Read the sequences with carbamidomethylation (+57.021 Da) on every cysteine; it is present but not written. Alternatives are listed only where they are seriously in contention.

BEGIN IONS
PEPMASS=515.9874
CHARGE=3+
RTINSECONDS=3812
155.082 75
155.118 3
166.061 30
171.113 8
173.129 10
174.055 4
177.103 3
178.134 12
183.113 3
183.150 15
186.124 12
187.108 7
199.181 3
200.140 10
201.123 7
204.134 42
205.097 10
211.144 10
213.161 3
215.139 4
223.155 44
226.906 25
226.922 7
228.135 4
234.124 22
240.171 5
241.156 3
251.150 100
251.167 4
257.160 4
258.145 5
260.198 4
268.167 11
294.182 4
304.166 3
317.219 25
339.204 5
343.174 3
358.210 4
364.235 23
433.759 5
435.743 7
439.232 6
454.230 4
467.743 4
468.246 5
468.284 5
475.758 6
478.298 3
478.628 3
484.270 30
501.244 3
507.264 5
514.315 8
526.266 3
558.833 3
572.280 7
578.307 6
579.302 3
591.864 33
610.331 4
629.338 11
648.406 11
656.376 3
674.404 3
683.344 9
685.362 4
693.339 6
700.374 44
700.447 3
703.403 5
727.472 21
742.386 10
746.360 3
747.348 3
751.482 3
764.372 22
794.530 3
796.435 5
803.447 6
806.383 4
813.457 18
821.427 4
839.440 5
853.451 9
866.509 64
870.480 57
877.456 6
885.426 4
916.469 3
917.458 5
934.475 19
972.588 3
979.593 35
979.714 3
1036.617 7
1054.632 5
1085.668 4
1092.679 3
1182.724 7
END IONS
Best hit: LHLPIIRSLADIGK
Conf.: high
Modifications: none; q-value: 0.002; Neutral mass: 1544.940 Da; Order not shown by the fragments: L1-H2, I6-R7, S8-D11, G13-K14
Ion assignments:
186.124: y2-H2O
187.108: y2-NH3
204.134: y2
223.155: a2
251.150: b2
317.219: y3
364.235: b3
591.864: y11++
648.406: y12++
703.403: y7
972.588: y9
1085.668: y10
1182.724: y11

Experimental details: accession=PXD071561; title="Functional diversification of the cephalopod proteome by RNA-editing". The biological material was derived from Doryteuthis pealeii. Protease used: trypsin. Note that the data were acquired on Orbitrap Exploris 480 with HCD fragmentation.